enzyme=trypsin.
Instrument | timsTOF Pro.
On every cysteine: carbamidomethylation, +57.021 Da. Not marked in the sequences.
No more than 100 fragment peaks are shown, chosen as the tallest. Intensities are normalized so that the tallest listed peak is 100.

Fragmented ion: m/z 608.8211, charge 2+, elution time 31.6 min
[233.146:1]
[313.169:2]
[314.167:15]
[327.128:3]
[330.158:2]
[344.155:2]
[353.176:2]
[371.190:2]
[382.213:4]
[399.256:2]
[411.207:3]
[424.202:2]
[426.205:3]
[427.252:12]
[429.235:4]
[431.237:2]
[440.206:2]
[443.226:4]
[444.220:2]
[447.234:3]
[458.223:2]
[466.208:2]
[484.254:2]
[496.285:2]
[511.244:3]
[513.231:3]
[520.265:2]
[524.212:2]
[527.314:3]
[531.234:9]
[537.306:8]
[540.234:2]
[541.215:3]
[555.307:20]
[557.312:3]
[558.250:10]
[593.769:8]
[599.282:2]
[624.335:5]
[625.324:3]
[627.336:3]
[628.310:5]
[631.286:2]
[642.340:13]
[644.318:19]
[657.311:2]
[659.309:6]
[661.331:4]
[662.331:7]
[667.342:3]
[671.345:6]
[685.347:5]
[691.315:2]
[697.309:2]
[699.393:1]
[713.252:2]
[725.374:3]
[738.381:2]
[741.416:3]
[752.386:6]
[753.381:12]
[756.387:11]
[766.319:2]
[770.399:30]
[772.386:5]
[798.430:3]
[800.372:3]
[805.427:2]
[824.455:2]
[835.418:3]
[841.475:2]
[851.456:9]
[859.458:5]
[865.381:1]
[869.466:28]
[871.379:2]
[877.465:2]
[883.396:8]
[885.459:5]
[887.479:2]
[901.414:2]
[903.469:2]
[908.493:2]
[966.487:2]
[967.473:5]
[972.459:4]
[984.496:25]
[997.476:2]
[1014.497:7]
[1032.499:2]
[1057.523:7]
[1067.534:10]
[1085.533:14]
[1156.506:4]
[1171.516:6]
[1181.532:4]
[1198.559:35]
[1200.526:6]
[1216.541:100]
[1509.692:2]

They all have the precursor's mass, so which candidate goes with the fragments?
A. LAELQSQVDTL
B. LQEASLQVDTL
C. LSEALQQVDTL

Choice A, LAELQSQVDTL. Count the b and y ions that match: 11 for A, 7 for B and 7 for C.

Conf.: 0.99
Peaks accounted for: 233.15 = y2+, 314.17 = b3+, 330.16 = y3-H2O+, 344.16 = int QSQ, 353.18 = int ELQ-H2O, 371.19 = int ELQ, 399.26 = a4+, 427.25 = b4+, 429.24 = y4-H2O+, 458.22 = int ELQS, 527.31 = a5+, 537.31 = b5-H2O+, 555.31 = b5+, 624.34 = b6-H2O+, 642.34 = b6+, 644.32 = y6-H2O+, 662.33 = y6+, 752.39 = b7-H2O+, 753.38 = b7-NH3+, 770.40 = b7+, 772.39 = y7-H2O+, 841.48 = a8+, 851.46 = b8-H2O+, 869.47 = b8+, 885.46 = y8-H2O+, 903.47 = y8+, 966.49 = b9-H2O+, 967.47 = b9-NH3+, 984.50 = b9+, 1014.50 = y9-H2O+, 1032.50 = y9+, 1067.53 = b10-H2O+, 1085.53 = b10+